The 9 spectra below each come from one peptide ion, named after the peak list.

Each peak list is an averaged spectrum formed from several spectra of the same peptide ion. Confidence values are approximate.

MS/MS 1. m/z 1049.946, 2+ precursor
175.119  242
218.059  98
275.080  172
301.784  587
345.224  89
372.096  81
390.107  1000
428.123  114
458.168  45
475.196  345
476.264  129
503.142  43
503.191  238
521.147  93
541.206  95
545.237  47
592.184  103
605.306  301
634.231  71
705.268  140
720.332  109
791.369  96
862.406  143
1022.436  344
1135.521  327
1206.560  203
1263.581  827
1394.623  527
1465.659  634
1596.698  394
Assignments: 175.119 [y1 +R], 345.224 [y3 +GL], 476.264 [y4 +M], 605.306 [y5 +E], 720.332 [y6 +D], 791.369 [y7 +A], 862.406 [y8 +A], 1022.436 [y9 +C(+57.02)], 1135.521 [y10 +L], 1206.560 [y11 +A], 1263.581 [y12 +G], 1394.623 [y13 +M], 1465.659 [y14 +A], 1596.698 [y15 +M], 218.059 [b2 +C(+57.02)G], 275.080 [b3 +G], 390.107 [b4 +D], 503.191 [b5 +I], 634.231 [b6 +M], 705.268 [b7 +A], 372.096 [b4-H2O], 475.196 [a5]
Best match: C(+57.02)GGDIMAMGALC(+57.02)AADEMGLR (99%)
Formula: C82H139N25O29S5; Bonds covered: 17 of 19; Residues whose order the peaks leave open: C1-G2, G18-L19

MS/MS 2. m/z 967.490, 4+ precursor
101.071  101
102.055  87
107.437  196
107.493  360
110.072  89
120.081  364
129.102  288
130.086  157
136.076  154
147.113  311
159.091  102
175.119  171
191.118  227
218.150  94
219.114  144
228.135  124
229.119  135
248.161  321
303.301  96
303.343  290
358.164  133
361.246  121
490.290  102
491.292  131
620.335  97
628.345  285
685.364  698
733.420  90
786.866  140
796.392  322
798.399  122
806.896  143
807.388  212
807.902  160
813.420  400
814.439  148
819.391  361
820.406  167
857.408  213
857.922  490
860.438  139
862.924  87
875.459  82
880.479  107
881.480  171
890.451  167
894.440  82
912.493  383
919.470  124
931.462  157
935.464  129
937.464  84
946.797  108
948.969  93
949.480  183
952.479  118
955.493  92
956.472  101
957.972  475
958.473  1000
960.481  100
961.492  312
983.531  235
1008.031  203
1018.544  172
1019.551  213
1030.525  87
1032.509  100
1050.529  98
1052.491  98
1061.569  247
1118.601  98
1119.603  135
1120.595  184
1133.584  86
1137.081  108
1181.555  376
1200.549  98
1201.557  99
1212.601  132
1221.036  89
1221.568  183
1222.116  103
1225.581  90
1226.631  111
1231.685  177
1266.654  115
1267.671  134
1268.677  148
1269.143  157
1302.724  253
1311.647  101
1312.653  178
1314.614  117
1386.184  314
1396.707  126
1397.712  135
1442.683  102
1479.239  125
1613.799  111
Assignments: 147.113 [y1 +K], 218.150 [y2 +A], 628.345 [y6], 685.364 [y7 +G], 813.420 [y8 +Q], 912.493 [y9 +V], 983.531 [y10 +A], 229.119 [b2 +DL], 1181.555 [b10], 798.399 [b14++], 862.924 [b15++ +E], 919.470 [b16++ +I], 1212.601 [b21++], 1269.143 [b22++ +L], 1312.653 [b23++ +S], 875.459 [b23+++], 1386.184 [b24++ +M(+15.99)], 129.102 [y1-H2O], 130.086 [y1-NH3], 796.392 [y8-NH3], 1226.631 [y12-NH3], 956.472 [y18-NH3++], 961.492 [b17-NH3++], 101.071 [Imm-Q], 102.055 [Imm-E], 110.072 [Imm-H], 120.081 [Imm-F], 159.091 [Imm-W]
Best match: DLSWITQHAEPFGIEITVRDDLSM(+15.99)IAVQGPNAQAK (99%)
Formula: C170H268N46O55S; Bonds covered: 16 of 34; Residues whose order the peaks leave open: D1-L2, S3-E10, P11-I14, T17-D21, P30-Q33

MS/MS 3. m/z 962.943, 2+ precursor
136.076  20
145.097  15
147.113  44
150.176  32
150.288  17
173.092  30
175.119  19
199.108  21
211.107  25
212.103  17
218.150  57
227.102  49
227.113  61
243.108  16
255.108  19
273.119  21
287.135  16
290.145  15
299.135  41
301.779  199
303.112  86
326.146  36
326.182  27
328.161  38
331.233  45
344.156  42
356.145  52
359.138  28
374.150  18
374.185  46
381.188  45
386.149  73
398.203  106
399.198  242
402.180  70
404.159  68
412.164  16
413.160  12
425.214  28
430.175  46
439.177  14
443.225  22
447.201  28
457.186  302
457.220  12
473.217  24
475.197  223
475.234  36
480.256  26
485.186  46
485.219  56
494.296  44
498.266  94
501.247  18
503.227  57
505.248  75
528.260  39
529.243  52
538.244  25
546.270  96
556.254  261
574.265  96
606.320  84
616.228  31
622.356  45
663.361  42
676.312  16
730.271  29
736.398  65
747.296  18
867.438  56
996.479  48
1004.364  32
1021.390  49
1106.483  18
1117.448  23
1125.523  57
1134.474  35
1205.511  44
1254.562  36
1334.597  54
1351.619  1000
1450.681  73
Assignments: 147.113 [y1 +K], 218.150 [y2 +A], 331.233 [y3 +L], 494.296 [y4 +Y], 622.356 [y5 +Q], 736.398 [y6 +N], 867.438 [y7 +M], 996.479 [y8 +E], 1125.523 [y9 +E], 1254.562 [y10 +E], 1351.619 [y11 +P], 676.312 [y11++], 1450.681 [y12 +V], 173.092 [b2 +AT], 287.135 [b4 +GG], 344.156 [b5 +G], 475.197 [b6 +M], 574.265 [b7 +V], 1334.597 [y11-NH3], 212.103 [b3-H2O], 326.146 [b5-H2O], 457.186 [b6-H2O], 556.254 [b7-H2O], 145.097 [a2], 447.201 [a6], 546.270 [a7], 199.108 [internal PE-CO], 227.102 [internal PE], 243.108 [internal NQ], 273.119 [internal TGGG], 303.112 [internal GGGM], 356.145 [internal PEE], 374.150 [internal MNQ], 485.186 [internal PEEE], 616.228 [internal PEEEM], 730.271 [internal PEEEMN], 136.076 [Imm-Y]
Best match: ATGGGMVPEEEMNQYLAK (99%)
Formula: C81H129N21O29S2; Bonds covered: 15 of 17; Residues whose order the peaks leave open: A1-T2

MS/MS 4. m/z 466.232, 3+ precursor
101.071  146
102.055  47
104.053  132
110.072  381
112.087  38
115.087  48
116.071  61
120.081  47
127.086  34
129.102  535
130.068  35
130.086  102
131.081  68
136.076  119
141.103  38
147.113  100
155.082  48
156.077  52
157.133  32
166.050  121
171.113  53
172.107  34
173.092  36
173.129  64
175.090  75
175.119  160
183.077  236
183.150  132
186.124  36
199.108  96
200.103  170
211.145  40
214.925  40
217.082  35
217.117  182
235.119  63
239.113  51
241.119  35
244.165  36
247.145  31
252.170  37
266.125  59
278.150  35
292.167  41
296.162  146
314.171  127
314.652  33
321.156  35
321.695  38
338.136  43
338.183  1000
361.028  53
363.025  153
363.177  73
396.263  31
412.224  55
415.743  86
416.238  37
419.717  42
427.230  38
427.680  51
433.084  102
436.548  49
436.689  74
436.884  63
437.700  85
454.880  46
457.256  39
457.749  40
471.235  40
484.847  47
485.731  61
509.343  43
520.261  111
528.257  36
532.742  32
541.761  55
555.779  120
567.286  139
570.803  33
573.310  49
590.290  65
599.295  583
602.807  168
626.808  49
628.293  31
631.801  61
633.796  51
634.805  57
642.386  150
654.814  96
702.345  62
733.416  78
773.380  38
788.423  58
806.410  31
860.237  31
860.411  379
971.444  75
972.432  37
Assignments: 175.119 [y1 +R], 338.183 [y2 +Y], 412.224 [y6++], 520.261 [y8++ +SE], 555.779 [y9++ +A], 599.295 [y10++ +S], 200.103 [b2 +AQ], 321.156 [y2-NH3], 806.410 [y6-NH3], 590.290 [y10-H2O++], 654.814 [y11-NH3++], 183.077 [b2-NH3], 172.107 [a2], 101.071 [Imm-Q], 102.055 [Imm-E], 112.087 [Imm-R-NH3], 136.076 [Imm-Y]
Best match: AQSASETIRDYR (99%)
Formula: C57H93N19O22; Bonds covered: 6 of 11; Residues whose order the peaks leave open: A1-Q2, S5-E6, T7-D10

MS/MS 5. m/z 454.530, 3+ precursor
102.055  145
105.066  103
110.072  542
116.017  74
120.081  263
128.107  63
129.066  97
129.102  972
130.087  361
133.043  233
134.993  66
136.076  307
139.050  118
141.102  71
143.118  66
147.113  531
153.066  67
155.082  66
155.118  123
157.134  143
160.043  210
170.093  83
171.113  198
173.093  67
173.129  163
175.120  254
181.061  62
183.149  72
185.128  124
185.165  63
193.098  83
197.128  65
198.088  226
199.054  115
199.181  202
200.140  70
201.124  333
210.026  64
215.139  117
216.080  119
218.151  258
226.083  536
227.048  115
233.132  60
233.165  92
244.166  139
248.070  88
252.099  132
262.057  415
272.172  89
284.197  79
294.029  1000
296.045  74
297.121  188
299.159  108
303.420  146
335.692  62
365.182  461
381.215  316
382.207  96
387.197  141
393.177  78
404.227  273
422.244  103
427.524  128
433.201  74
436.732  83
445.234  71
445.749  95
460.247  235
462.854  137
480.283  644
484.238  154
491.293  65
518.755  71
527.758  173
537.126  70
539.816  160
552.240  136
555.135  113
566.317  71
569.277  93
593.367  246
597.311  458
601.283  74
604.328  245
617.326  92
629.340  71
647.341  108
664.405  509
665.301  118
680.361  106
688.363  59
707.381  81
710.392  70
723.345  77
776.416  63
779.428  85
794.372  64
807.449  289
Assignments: 460.247 [y4], 597.311 [y5 +H], 299.159 [y5++], 710.392 [y6 +L], 807.449 [y7 +P], 404.227 [y7++], 484.238 [y8++ +C(+57.02)], 527.758 [y9++ +S], 601.283 [y10++ +M(+15.99)], 555.135 [b4], 171.113 [y2-H2O], 518.755 [y9-H2O++], 569.277 [y10-CH4SO++], 537.126 [b4-H2O], 133.043 [a1], 433.201 [parent-CH4SO+++], 110.072 [Imm-H]
Best match: C(+57.02)M(+15.99)SC(+57.02)PLHRDGI (99%)
Formula: C53H88N18O18S3; Bonds covered: 7 of 10; Residues whose order the peaks leave open: R8-I11

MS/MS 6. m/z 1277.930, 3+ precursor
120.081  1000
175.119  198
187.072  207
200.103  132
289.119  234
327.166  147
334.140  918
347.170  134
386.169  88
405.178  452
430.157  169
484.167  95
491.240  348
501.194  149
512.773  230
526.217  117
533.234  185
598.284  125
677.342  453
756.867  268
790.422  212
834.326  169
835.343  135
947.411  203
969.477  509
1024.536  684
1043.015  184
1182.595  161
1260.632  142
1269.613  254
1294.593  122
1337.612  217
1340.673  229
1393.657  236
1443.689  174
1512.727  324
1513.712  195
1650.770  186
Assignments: 175.119 [y1 +R], 491.240 [y4 +GC(+57.02)V], 677.342 [y6 +SV], 790.422 [y7 +L], 1024.536 [y9 +PH], 512.773 [y9++], 1182.595 [y11 +GT], 1340.673 [y13 +AS], 1512.727 [y15 +GD], 756.867 [y15++], 969.477 [y19++], 1043.015 [y20++ +F], 1393.657 [y26++], 187.072 [b2 +DA], 334.140 [b3 +F], 405.178 [b4 +A], 533.234 [b5 +Q], 834.326 [b8 +GED], 947.411 [b9 +I], 200.103 [internal AQ], 327.166 [internal PTQ], 347.170 [internal FAQ], 386.169 [internal AQGE], 430.157 [internal QGED], 598.284 [internal PTQVGD], 120.081 [Imm-F], 835.343 [b8 isotope], 1513.712 [y15 isotope]
Best match: DAFAQGEDIVLSEENEFPTQVGDASGTPHLSVGC(+57.02)VR (99%)
Formula: C163H251N45O60S; Bonds covered: 17 of 35; Residues whose order the peaks leave open: D1-A2, G6-D8, L11-E16, P18-V21, G22-D23, A24-S25, G26-T27, P28-H29, S31-V32, G33-V35

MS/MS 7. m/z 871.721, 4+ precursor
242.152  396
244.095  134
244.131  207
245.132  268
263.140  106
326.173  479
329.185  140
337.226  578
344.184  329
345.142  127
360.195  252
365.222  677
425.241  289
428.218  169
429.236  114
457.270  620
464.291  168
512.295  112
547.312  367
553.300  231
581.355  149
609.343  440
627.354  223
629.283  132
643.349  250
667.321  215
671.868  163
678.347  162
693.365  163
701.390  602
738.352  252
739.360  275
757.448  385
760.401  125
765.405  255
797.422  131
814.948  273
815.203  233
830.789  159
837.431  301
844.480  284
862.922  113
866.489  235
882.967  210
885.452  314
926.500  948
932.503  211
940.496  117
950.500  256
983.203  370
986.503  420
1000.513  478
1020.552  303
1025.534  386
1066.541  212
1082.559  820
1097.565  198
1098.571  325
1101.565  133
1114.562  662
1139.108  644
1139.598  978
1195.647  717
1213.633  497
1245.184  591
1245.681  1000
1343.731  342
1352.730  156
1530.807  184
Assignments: 547.312 [y4], 882.967 [y15++], 932.503 [y16++ +V], 1025.534 [y18++ +GE], 1082.559 [y19++ +N], 1139.108 [y20++ +L], 1195.647 [y21++ +I], 797.422 [y21+++], 1245.184 [y22++ +V], 1020.552 [y28+++], 326.173 [b3 +DLP], 425.241 [b4 +V], 1343.731 [y24-NH3++], 242.152 [internal LGA], 244.095 [internal GAD], 345.142 [internal GADT], 429.236 [internal DTIV], 553.300 [internal PVLGAD], 1139.598 [y20++ isotope], 1245.681 [y22++ isotope]
Best match: DLPVLGADTIVILNGEVLEKPRDAEHAAQMLR (90%)
Formula: C152H255N43O48S; Bonds covered: 10 of 31; Residues whose order the peaks leave open: D1-P3, L5-I10, G15-E16, L18-A28, Q29-R32

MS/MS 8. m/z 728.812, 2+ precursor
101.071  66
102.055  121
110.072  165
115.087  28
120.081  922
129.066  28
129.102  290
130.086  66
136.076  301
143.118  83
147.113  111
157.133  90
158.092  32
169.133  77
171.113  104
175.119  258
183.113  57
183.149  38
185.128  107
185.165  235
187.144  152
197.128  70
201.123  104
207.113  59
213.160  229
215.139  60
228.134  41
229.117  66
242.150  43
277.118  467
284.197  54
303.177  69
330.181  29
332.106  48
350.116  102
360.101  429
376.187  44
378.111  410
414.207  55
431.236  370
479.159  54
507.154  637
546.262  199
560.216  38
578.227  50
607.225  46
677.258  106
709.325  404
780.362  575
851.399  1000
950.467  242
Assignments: 175.119 [y1 +R], 303.177 [y3 +GA], 431.236 [y4 +Q], 546.262 [y5 +D], 709.325 [y6 +Y], 780.362 [y7 +A], 851.399 [y8 +A], 950.467 [y9 +V], 378.111 [b3 +C(+39.99)SF], 507.154 [b4 +E], 677.258 [b6 +VA], 158.092 [y1-NH3], 414.207 [y4-NH3], 360.101 [b3-H2O], 350.116 [a3], 479.159 [a4], 129.066 [internal GA], 143.118 [internal VA-CO], 171.113 [internal VA], 201.123 [internal EV-CO], 229.117 [internal EV], 242.150 [internal VAA], 277.118 [internal FE], 376.187 [internal FEV], 101.071 [Imm-Q], 102.055 [Imm-E], 120.081 [Imm-F], 136.076 [Imm-Y]
Best match: C(+39.99)SFEVAAYDQGAR (99%)
Bonds covered: 9 of 12; Residues whose order the peaks leave open: C1-F3, G11-A12

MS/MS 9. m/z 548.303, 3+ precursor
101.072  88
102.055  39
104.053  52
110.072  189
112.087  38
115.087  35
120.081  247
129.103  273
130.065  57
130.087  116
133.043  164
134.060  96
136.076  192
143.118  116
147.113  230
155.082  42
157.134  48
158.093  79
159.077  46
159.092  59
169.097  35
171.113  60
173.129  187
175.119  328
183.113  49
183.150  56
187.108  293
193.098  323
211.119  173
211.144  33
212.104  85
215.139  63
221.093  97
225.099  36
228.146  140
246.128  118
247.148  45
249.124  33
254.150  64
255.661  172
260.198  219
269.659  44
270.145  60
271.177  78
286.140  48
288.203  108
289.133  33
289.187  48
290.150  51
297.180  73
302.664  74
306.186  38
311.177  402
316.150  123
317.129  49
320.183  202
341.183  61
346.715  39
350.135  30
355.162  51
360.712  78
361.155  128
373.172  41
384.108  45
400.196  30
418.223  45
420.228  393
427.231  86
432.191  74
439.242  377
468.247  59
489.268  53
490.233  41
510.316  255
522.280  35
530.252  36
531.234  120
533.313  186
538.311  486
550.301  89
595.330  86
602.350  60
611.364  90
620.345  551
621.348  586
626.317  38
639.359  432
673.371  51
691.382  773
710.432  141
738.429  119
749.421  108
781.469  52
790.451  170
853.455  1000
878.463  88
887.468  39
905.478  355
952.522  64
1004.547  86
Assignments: 147.113 [y1 +K], 260.198 [y2 +L], 420.228 [y3 +C(+57.02)], 533.313 [y4 +L], 620.345 [y5 +S], 691.382 [y6 +A], 790.451 [y7 +V], 905.478 [y8 +D], 1004.547 [y9 +V], 228.146 [b2 +AR], 439.242 [b4 +PN], 538.311 [b5 +V], 269.659 [b5++], 639.359 [b6 +T], 320.183 [b6++], 738.429 [b7 +V], 853.455 [b8 +D], 427.231 [b8++], 952.522 [b9 +V], 129.103 [y1-H2O], 130.087 [y1-NH3], 673.371 [y6-H2O], 887.468 [y8-H2O], 211.119 [b2-NH3], 621.348 [b6-H2O], 311.177 [b6-H2O++], 360.712 [b7-H2O++], 418.223 [b8-H2O++], 468.247 [b9-NH3++], 510.316 [a5], 611.364 [a6], 710.432 [a7], 143.118 [internal VA-CO], 159.077 [internal AS], 171.113 [internal VA], 212.104 [internal PN], 286.140 [internal DVA], 316.150 [internal TVD], 361.155 [internal SLC(+57.02)], 373.172 [internal DVAS], 432.191 [internal ASLC(+57.02)], 626.317 [internal PNVTVD], 112.087 [Imm-R-NH3], 133.043 [Imm-C(cam)]
Best match: ARPNVTVDVASLC(+57.02)LK (99%)
Formula: C70H123N21O22S; Bonds covered: 12 of 14; Residues whose order the peaks leave open: A1-R2, P3-N4

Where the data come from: Taxon: Escherichia coli. Fragmented by HCD.